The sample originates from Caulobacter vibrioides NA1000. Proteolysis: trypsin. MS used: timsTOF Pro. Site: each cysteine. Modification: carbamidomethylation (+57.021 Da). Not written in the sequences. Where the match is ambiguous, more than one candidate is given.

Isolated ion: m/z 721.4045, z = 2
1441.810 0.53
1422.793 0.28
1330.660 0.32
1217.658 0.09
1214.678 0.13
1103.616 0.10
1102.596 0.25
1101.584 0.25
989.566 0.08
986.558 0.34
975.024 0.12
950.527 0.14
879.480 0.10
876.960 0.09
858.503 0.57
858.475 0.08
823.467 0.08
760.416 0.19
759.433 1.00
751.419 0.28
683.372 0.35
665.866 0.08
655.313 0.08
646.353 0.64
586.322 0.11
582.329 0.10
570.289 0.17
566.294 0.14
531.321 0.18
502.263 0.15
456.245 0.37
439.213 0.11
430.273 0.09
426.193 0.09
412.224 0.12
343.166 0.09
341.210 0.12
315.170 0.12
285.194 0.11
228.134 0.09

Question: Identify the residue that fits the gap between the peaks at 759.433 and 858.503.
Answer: It works out to 99.070, which fits valine (V) (residue mass 99.068).

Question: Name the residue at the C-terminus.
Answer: Residue: arginine (R).

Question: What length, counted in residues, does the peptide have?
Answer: 13 residues in total.

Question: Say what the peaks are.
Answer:
- 430.27: y4
- 531.32: y5
- 646.35: y6
- 759.43: y7
- 858.50: y8
- 986.56: y9
- 1101.58: y10
- 1214.68: y11
- 228.13: b2
- 456.25: b4
- 683.37: b6
- 315.17: y6-NH3++
- 439.21: b4-NH3
- 566.29: b5-H2O
- 1102.60: y10 isotope

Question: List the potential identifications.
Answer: LNLDQVLDTALAR
ID confidence: secure, 99%
Also possible: none close

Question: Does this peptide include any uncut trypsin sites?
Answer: No site was missed.

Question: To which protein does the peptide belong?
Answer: PiuB-family transmembrane transporter (CCNA_03022, A0A0H3CDQ3), residues 91 to 103.

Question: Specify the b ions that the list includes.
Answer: b2, b4 and b6.